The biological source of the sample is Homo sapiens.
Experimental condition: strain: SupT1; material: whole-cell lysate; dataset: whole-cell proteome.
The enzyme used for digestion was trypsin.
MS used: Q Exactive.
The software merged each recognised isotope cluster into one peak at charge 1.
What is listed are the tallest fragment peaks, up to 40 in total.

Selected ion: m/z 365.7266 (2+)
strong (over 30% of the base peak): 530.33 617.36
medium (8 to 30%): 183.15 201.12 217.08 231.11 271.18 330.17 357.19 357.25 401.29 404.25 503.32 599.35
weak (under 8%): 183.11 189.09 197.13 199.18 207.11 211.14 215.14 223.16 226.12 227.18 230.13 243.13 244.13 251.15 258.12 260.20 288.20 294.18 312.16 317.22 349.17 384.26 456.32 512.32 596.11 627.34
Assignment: ISNVGKI (confidence 95%)
Modifications: none
Chemical formula: C32H59N9O10
Organism: Homo sapiens
Specificity: one end was not made by the enzyme
Identified fragments: 260.20 (y2) | 317.22 (y3) | 530.33 (y5) | 617.36 (y6) | 201.12 (b2) | 599.35 (b6) | 183.11 (b2-H2O)